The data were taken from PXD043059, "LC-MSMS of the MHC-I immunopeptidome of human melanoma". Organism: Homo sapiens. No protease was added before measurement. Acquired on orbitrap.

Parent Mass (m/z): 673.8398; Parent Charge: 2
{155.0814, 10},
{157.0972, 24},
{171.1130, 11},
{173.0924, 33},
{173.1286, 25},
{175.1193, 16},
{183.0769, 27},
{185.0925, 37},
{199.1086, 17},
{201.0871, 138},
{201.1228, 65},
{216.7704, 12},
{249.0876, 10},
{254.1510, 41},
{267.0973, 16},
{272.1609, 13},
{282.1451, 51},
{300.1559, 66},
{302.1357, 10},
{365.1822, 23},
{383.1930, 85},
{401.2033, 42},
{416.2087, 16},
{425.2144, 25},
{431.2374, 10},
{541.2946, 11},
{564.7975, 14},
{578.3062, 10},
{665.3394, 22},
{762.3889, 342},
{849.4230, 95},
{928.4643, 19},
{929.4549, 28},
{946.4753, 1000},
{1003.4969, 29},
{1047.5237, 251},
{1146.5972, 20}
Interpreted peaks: 175.12 -> y1 +R, 431.24 -> y3 +QQ, 578.31 -> y4 +F, 665.34 -> y5 +S, 762.39 -> y6 +P, 849.42 -> y7 +S, 425.21 -> y7++, 946.48 -> y8 +P, 1047.52 -> y9 +T, 1146.60 -> y10 +V, 201.09 -> b2 +EA, 300.16 -> b3 +V, 401.20 -> b4 +T, 416.21 -> y7-H2O++, 928.46 -> y8-H2O, 929.45 -> y8-NH3, 564.80 -> y10-H2O++, 183.08 -> b2-H2O, 282.15 -> b3-H2O, 383.19 -> b4-H2O, 173.09 -> a2, 272.16 -> a3, 157.10 -> int PS-CO, 171.11 -> int AV, 173.13 -> int VT-CO, 185.09 -> int PS, 199.11 -> int TP, 201.12 -> int VT
Top hit: EAVTPSPSFQQR, probability 0.99
Calculated monoisotopic mass: 1345.6626 Da; Precursor mass error: +1.8 ppm; Bonds covered: 9 of 11; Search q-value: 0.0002; Protein's organism: Homo sapiens